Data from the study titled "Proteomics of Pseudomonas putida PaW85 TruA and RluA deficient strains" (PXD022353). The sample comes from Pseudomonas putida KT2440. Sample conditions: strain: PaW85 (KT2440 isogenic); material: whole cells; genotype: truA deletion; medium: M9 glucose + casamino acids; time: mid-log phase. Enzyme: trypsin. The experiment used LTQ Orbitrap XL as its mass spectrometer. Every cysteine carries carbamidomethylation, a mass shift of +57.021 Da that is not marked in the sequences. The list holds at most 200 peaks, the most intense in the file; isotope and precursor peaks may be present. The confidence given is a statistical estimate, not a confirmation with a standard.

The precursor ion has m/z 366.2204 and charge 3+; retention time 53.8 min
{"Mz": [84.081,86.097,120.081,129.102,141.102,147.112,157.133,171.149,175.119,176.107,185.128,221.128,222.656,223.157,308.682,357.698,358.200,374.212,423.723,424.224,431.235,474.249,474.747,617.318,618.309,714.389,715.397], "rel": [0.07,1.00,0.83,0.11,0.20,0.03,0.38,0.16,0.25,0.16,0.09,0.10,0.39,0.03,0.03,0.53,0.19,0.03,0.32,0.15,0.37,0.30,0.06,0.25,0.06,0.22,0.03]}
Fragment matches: 175.119 [y1+] | 374.212 [y3+] | 714.389 [y6+] | 357.698 [y6++] | 185.128 [b2+] | 157.133 [a2+] | 84.081 [immonium K-NH3] | 86.097 [immonium L/I] | 358.200 [y6++ isotope] | 715.397 [y6+ isotope]
Possible peptides: {"ALVVPDKAQR": "90%"}
Molecular formula: C48H85N15O14
Calculated monoisotopic mass: 1095.6400 Da
Intensity explained: 44%
Cleavages seen: 4 of 9
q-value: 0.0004
Precursor neutral mass: 1095.639 Da
Residues whose order the peaks leave open: A1-L2, P5-K7, A8-Q9